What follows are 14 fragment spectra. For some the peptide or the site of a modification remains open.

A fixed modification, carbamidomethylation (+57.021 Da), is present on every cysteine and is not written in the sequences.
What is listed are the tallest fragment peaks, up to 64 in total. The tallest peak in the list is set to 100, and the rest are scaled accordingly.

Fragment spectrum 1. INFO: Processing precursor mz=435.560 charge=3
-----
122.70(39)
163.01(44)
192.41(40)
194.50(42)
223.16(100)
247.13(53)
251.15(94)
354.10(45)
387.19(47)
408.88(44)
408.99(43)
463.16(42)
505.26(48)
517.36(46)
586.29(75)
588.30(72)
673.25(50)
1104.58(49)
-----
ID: no peptide assigned

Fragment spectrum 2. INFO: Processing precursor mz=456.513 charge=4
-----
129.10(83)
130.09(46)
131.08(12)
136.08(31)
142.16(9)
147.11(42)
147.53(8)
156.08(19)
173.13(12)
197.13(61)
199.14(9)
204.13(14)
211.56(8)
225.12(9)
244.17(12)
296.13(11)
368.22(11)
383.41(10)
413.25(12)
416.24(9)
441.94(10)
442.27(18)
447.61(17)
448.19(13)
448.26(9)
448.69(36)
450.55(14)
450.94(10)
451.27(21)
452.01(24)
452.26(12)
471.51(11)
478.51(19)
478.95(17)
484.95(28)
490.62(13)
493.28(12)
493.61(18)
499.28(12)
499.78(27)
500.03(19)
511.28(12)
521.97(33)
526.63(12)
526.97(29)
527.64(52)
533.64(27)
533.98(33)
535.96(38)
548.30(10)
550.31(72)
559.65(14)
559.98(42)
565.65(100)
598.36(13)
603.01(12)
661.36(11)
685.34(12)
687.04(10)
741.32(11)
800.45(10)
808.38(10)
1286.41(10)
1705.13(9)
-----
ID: no confident match

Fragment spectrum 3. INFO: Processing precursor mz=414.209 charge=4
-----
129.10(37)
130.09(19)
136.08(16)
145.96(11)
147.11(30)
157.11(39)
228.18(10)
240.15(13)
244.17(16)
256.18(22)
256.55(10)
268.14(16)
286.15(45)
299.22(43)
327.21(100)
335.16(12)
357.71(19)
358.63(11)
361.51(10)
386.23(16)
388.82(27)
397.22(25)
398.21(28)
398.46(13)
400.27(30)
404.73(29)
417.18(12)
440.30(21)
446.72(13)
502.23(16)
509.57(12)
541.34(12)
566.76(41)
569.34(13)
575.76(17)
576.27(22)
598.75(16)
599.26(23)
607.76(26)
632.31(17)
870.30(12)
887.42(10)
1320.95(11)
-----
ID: no confident match

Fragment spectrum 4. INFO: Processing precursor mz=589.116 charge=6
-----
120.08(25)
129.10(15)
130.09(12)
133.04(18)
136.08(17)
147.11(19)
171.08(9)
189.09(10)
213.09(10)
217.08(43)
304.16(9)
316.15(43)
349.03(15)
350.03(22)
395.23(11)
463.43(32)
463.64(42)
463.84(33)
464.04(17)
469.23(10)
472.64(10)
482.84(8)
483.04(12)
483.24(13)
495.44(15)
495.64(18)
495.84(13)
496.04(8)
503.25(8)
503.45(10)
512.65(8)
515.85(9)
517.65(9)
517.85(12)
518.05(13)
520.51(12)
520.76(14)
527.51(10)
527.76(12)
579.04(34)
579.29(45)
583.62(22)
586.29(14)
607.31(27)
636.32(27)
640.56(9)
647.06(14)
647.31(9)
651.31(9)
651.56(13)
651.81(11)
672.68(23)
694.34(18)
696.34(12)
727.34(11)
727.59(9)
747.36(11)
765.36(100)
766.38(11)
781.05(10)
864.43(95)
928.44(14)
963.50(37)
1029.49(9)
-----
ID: LRRHVRCHTGERPYQCPHCTYASPDTFK
Assignment confidence: 0.90
Modifications: only the fixed ones
Calculated mass: 3528.6462 Da
Taxon: Trichoplusia ni
Residues the ladder does not order: L1-H18, Y21-A22, P24-D25, T26-F27
Peak assignments:
-----
120.08(25) imm(F)
129.10(15) y1-H2O
130.09(12) y1-NH3
133.04(18) imm(C(cam))
136.08(17) imm(Y)
147.11(19) y1
171.08(9) ?
189.09(10) ?
213.09(10) ?
217.08(43) ?
304.16(9) y5++
316.15(43) ?
349.03(15) ?
350.03(22) ?
395.23(11) y3
463.43(32) ?
463.64(42) ?
463.84(33) ?
464.04(17) ?
469.23(10) ?
472.64(10) ?
482.84(8) ?
483.04(12) ?
483.24(13) ?
495.44(15) ?
495.64(18) ?
495.84(13) ?
496.04(8) ?
503.25(8) ?
503.45(10) ?
512.65(8) ?
515.85(9) ?
517.65(9) ?
517.85(12) ?
518.05(13) ?
520.51(12) ?
520.76(14) ?
527.51(10) ?
527.76(12) ?
579.04(34) ?
579.29(45) ?
583.62(22) ?
586.29(14) ?
607.31(27) y5
636.32(27) ?
640.56(9) ?
647.06(14) ?
647.31(9) ?
651.31(9) ?
651.56(13) ?
651.81(11) ?
672.68(23) ?
694.34(18) y6
696.34(12) ?
727.34(11) ?
727.59(9) ?
747.36(11) ?
765.36(100) ?
766.38(11) ?
781.05(10) b18+++
864.43(95) ?
928.44(14) y8
963.50(37) ?
1029.49(9) y9
-----

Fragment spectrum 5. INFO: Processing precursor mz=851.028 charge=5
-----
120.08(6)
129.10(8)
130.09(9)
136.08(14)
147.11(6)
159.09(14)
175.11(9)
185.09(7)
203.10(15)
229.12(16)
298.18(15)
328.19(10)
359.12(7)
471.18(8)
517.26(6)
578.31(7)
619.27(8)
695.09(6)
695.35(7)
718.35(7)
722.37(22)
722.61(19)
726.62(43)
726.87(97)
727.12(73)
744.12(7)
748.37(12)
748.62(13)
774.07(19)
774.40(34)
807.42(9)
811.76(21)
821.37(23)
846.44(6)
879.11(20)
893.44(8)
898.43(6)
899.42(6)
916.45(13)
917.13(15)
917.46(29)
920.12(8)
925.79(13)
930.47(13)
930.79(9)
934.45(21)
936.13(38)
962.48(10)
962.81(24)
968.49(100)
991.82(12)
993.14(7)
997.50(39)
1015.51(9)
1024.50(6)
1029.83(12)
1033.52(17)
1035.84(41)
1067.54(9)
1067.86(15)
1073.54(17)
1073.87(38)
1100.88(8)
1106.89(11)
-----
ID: TTIFNEDIVIDSPGNSDLGVEGCENRTPLVTVRFRDSK
Assignment confidence: 0.90
Modifications: only the fixed ones
Calculated mass: 4250.0914 Da
Taxon: Trichoplusia ni
Residues the ladder does not order: I3-D7, S16-D17, G19-S37
Peak assignments:
-----
120.08(6) imm(F)
129.10(8) y1-H2O
130.09(9) y1-NH3
136.08(14) ?
147.11(6) y1
159.09(14) ?
175.11(9) a2
185.09(7) b2-H2O
203.10(15) b2
229.12(16) ?
298.18(15) b3-H2O
328.19(10) int. DIV
359.12(7) int. NED
471.18(8) int. PGNSD
517.26(6) ?
578.31(7) ?
619.27(8) ?
695.09(6) ?
695.35(7) ?
718.35(7) ?
722.37(22) ?
722.61(19) ?
726.62(43) ?
726.87(97) ?
727.12(73) ?
744.12(7) ?
748.37(12) ?
748.62(13) ?
774.07(19) y20+++
774.40(34) y20+++ M+1
807.42(9) ?
811.76(21) y21+++
821.37(23) b7
846.44(6) ?
879.11(20) y23+++
893.44(8) ?
898.43(6) ?
899.42(6) ?
916.45(13) b8-H2O
917.13(15) y24+++
917.46(29) y24+++ M+1
920.12(8) ?
925.79(13) ?
930.47(13) ?
930.79(9) ?
934.45(21) b8
936.13(38) y25+++
962.48(10) ?
962.81(24) ?
968.49(100) y26+++
991.82(12) ?
993.14(7) ?
997.50(39) y27+++
1015.51(9) b9-H2O
1024.50(6) ?
1029.83(12) ?
1033.52(17) b9
1035.84(41) y28+++
1067.54(9) ?
1067.86(15) ?
1073.54(17) y29+++
1073.87(38) y29+++ M+1
1100.88(8) ?
1106.89(11) ?
-----

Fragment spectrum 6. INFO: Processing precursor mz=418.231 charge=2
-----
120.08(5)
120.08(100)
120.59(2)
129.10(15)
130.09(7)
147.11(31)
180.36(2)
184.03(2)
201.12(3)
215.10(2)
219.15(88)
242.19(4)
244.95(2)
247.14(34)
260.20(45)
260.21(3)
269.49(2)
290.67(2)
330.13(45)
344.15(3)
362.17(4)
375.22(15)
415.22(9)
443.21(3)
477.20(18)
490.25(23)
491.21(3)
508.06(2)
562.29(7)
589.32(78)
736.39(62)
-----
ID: VFVDDIK
Assignment confidence: 0.98
Modifications: none
Calculated mass: 834.4487 Da
Taxon: Trichoplusia ni
Residues the ladder does not order: none
Peak assignments:
-----
120.08(5) ?
120.08(100) imm(F)
120.59(2) ?
129.10(15) y1-H2O
130.09(7) y1-NH3
147.11(31) y1
180.36(2) ?
184.03(2) ?
201.12(3) ?
215.10(2) int. VD
219.15(88) a2
242.19(4) y2-H2O
244.95(2) ?
247.14(34) b2
260.20(45) y2
260.21(3) ?
269.49(2) ?
290.67(2) ?
330.13(45) int. VDD
344.15(3) int. DDI
362.17(4) int. FVD
375.22(15) y3
415.22(9) ?
443.21(3) int. VDDI
477.20(18) int. FVDD
490.25(23) y4
491.21(3) ?
508.06(2) ?
562.29(7) ?
589.32(78) y5
736.39(62) y6
-----

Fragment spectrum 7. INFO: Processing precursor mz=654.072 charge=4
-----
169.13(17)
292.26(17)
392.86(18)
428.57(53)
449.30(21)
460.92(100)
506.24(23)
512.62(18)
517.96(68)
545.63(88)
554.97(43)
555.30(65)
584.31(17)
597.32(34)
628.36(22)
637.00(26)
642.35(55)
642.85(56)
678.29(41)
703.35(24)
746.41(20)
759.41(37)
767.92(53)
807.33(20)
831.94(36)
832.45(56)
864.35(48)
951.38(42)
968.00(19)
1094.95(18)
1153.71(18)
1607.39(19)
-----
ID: unassigned

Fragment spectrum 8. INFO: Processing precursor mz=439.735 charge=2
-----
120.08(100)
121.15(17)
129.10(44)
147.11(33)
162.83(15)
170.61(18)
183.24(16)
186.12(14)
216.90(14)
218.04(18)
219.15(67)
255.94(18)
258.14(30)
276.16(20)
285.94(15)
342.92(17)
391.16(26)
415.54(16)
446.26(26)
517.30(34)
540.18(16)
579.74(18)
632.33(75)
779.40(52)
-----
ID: VFDAGIEK
Assignment confidence: 0.98
Modifications: none
Calculated mass: 877.4545 Da
Taxon: Trichoplusia ni
Residues the ladder does not order: G5-I6
Peak assignments:
-----
120.08(100) imm(F)
121.15(17) ?
129.10(44) y1-H2O
147.11(33) y1
162.83(15) ?
170.61(18) ?
183.24(16) ?
186.12(14) ?
216.90(14) ?
218.04(18) ?
219.15(67) a2
255.94(18) ?
258.14(30) y2-H2O
276.16(20) y2
285.94(15) ?
342.92(17) ?
391.16(26) int. FDAG
415.54(16) ?
446.26(26) y4
517.30(34) y5
540.18(16) ?
579.74(18) ?
632.33(75) y6
779.40(52) y7
-----

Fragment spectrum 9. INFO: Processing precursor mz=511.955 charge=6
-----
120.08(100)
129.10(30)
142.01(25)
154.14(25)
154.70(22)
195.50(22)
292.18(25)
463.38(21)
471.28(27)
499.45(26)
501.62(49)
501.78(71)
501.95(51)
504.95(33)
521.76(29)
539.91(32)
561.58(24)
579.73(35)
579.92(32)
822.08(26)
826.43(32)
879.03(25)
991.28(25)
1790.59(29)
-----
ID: not identified

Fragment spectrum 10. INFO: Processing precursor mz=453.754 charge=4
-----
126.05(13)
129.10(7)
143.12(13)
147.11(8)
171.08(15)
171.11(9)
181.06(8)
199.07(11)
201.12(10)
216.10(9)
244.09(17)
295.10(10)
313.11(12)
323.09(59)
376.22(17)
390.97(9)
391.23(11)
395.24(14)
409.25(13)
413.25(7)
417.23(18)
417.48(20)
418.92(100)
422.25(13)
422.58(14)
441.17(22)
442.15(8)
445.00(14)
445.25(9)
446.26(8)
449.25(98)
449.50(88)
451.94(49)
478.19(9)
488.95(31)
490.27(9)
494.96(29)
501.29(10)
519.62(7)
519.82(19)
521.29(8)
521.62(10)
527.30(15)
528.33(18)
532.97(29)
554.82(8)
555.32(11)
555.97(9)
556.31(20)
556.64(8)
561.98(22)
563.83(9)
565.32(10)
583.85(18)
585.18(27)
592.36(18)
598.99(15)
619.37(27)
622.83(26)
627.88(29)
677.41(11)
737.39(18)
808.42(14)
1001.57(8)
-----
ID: QSNEVAQAVARARQRK
Assignment confidence: 0.95
Modifications: none
Calculated mass: 1810.9874 Da
Taxon: Trichoplusia ni
Residues the ladder does not order: A8-R15
Peak assignments:
-----
126.05(13) ?
129.10(7) y1-H2O
143.12(13) int. VA-CO
147.11(8) y1
171.08(15) ?
171.11(9) int. VA
181.06(8) ?
199.07(11) b2-NH3
201.12(10) ?
216.10(9) b2
244.09(17) int. NE
295.10(10) ?
313.11(12) b3-NH3
323.09(59) ?
376.22(17) ?
390.97(9) ?
391.23(11) ?
395.24(14) y10+++
409.25(13) ?
413.25(7) ?
417.23(18) ?
417.48(20) ?
418.92(100) y11+++
422.25(13) ?
422.58(14) ?
441.17(22) b4-H2O
442.15(8) b4-NH3
445.00(14) ?
445.25(9) ?
446.26(8) ?
449.25(98) p-H2O++++
449.50(88) p-NH3++++
451.94(49) y12+++
478.19(9) ?
488.95(31) ?
490.27(9) ?
494.96(29) y13+++
501.29(10) ?
519.62(7) ?
519.82(19) y9-NH3++
521.29(8) ?
521.62(10) ?
527.30(15) ?
528.33(18) y9++
532.97(29) y14+++
554.82(8) ?
555.32(11) ?
555.97(9) b15+++
556.31(20) ?
556.64(8) ?
561.98(22) y15+++
563.83(9) ?
565.32(10) ?
583.85(18) y10-NH3++
585.18(27) ?
592.36(18) y10++
598.99(15) ?
619.37(27) y11-NH3++
622.83(26) ?
627.88(29) y11++
677.41(11) y12++
737.39(18) ?
808.42(14) ?
1001.57(8) ?
-----

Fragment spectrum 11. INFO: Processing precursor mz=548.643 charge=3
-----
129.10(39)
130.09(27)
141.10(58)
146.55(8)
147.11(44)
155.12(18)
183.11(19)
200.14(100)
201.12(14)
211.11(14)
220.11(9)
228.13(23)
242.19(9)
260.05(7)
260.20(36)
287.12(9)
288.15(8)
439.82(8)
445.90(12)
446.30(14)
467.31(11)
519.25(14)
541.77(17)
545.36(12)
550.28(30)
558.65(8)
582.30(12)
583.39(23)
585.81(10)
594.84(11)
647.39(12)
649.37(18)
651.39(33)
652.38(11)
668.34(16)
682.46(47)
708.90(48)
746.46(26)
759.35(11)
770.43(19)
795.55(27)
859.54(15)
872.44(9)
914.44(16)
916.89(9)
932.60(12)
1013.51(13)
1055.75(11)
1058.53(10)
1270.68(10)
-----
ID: NLDLMRQDIVSVLK
Assignment confidence: 0.98
Modifications: none
Calculated mass: 1642.9076 Da
Taxon: Trichoplusia ni
Residues the ladder does not order: N1-L2, M5-I9, S11-V12
Peak assignments:
-----
129.10(39) y1-H2O
130.09(27) y1-NH3
141.10(58) ?
146.55(8) ?
147.11(44) y1
155.12(18) ?
183.11(19) ?
200.14(100) a2
201.12(14) ?
211.11(14) b2-NH3
220.11(9) ?
228.13(23) b2
242.19(9) y2-H2O
260.05(7) ?
260.20(36) y2
287.12(9) ?
288.15(8) ?
439.82(8) ?
445.90(12) ?
446.30(14) y4
467.31(11) ?
519.25(14) ?
541.77(17) b9-NH3++
545.36(12) y5
550.28(30) b9++
558.65(8) ?
582.30(12) ?
583.39(23) ?
585.81(10) ?
594.84(11) y10++
647.39(12) ?
649.37(18) ?
651.39(33) y11++
652.38(11) ?
668.34(16) ?
682.46(47) ?
708.90(48) y12++
746.46(26) ?
759.35(11) ?
770.43(19) ?
795.55(27) ?
859.54(15) ?
872.44(9) ?
914.44(16) ?
916.89(9) ?
932.60(12) ?
1013.51(13) ?
1055.75(11) ?
1058.53(10) ?
1270.68(10) ?
-----

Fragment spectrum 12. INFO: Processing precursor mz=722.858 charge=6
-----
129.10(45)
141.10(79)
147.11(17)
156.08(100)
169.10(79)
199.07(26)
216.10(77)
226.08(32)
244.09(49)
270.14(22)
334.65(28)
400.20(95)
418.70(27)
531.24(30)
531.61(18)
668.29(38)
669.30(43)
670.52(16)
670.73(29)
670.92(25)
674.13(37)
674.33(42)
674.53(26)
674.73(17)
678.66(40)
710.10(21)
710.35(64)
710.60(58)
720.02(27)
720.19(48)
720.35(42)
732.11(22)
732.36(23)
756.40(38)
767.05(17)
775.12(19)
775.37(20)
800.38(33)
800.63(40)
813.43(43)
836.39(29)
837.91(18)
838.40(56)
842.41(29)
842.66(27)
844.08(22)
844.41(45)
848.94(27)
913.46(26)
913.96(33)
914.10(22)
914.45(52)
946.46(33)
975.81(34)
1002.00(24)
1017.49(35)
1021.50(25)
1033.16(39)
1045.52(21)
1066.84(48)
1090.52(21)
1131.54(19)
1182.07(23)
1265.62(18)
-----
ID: unknown

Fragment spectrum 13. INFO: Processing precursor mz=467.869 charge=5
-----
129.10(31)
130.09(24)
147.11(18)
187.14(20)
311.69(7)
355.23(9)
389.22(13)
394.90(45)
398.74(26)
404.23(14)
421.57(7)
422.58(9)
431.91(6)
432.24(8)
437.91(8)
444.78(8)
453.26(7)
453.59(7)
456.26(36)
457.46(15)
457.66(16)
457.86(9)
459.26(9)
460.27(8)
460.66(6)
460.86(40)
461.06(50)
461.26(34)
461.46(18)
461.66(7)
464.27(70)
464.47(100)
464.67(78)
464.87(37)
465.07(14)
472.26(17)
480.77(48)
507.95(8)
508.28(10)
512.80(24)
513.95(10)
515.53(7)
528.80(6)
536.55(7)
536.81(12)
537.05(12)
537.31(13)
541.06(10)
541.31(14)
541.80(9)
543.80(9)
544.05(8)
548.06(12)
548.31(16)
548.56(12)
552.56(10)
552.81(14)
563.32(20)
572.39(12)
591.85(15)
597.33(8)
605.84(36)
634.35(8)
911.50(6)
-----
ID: not identified

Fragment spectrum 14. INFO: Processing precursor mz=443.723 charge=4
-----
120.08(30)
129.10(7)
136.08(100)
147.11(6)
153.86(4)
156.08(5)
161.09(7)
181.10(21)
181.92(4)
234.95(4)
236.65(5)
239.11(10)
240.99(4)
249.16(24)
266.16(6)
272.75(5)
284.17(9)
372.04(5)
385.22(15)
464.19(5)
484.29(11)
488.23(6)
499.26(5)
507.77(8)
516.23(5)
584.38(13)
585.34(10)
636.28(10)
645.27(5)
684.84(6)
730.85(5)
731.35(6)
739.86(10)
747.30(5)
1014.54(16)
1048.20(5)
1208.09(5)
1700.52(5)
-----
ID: IYQTDHPGQFTVTHK
Assignment confidence: 0.90
Modifications: none
Calculated mass: 1770.8689 Da
Taxon: Trichoplusia ni
Residues the ladder does not order: I1-H6, P7-F10
Peak assignments:
-----
120.08(30) imm(F)
129.10(7) y1-H2O
136.08(100) imm(Y)
147.11(6) y1
153.86(4) ?
156.08(5) ?
161.09(7) ?
181.10(21) ?
181.92(4) ?
234.95(4) ?
236.65(5) ?
239.11(10) int. TH
240.99(4) ?
249.16(24) a2
266.16(6) y2-H2O
272.75(5) ?
284.17(9) y2
372.04(5) ?
385.22(15) y3
464.19(5) ?
484.29(11) y4
488.23(6) ?
499.26(5) y9-NH3++
507.77(8) y9++
516.23(5) ?
584.38(13) ?
585.34(10) y5
636.28(10) ?
645.27(5) ?
684.84(6) ?
730.85(5) ?
731.35(6) ?
739.86(10) y13-NH3++
747.30(5) ?
1014.54(16) y9
1048.20(5) ?
1208.09(5) ?
1700.52(5) ?
-----

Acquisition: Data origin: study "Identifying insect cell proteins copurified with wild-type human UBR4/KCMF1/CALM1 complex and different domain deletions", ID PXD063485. Sample source (organism): Trichoplusia ni. Recorded for this sample: strain: High Five cells; material: purified recombinant human UBR4/KCMF1/CALM1 complex with copurified insect proteins; extract: HisTrap affinity and size-exclusion purification. The proteins had been digested by trypsin. Setup: Orbitrap Exploris 480, HCD.